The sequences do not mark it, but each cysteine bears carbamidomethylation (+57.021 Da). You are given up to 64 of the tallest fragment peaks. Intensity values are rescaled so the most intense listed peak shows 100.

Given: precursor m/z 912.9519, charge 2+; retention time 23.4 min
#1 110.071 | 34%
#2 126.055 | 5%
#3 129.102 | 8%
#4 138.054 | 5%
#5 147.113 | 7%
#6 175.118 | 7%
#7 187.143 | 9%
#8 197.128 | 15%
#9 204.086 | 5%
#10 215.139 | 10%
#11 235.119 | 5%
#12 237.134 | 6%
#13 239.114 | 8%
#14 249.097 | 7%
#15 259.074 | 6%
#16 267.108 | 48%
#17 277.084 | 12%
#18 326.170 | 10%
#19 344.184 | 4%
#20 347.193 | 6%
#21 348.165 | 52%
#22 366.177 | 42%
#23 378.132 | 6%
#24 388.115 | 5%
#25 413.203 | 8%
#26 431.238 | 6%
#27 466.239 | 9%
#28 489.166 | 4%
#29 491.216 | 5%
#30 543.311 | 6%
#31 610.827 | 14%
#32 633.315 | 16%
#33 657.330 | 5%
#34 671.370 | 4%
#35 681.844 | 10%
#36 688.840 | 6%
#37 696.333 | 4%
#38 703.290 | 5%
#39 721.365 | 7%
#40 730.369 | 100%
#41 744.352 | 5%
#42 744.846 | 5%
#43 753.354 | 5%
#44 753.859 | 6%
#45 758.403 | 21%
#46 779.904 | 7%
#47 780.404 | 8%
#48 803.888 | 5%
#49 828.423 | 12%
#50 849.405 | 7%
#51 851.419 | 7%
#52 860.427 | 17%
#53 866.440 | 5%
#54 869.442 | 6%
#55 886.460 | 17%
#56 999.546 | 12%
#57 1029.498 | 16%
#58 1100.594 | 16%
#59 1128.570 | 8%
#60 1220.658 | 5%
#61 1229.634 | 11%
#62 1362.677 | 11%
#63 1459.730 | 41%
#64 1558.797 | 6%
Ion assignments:
  175.118 y1 +R
  466.239 y4 +GAY
  696.333 y6 +TE
  866.440 y8 +AV
  1029.498 y9 +Y
  1128.570 y10 +V
  633.315 y11++ +H
  1362.677 y12 +P
  681.844 y12++
  1459.730 y13 +P
  730.369 y13++
  1558.797 y14 +V
  779.904 y14++
  267.108 b2 +HE
  366.177 b3 +V
  849.405 y8-NH3
  721.365 y13-H2O++
  249.097 b2-H2O
  348.165 b3-H2O
  239.114 a2
  197.128 int VP
  235.119 int PH
  237.134 int HV
  326.170 int EVP
  431.238 int VPPH
  110.071 imm. H
  780.404 y14++ isotope
What it could be:
  HEVPPHVYAVTEGAYR | 99%
Mods: none
Formula: C83H121N23O24
Theoretical neutral mass: 1823.8955 Da
Precursor error: -3.4 ppm
Intensity explained: 63%
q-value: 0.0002
Species: Homo sapiens

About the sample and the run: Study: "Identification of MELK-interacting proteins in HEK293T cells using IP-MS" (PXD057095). The biological source of the sample is Homo sapiens. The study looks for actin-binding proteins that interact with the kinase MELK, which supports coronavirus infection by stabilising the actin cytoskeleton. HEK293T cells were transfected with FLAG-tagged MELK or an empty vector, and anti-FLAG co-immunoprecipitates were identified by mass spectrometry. Conditions of this sample: strain: HEK293T; material: cell lysate; extract: anti-FLAG immunoprecipitate, 3×FLAG peptide eluate; time: 48 h after transfection. Digestion protease: trypsin. The fragmentation method was HCD, and the measurements were made on Q Exactive HF.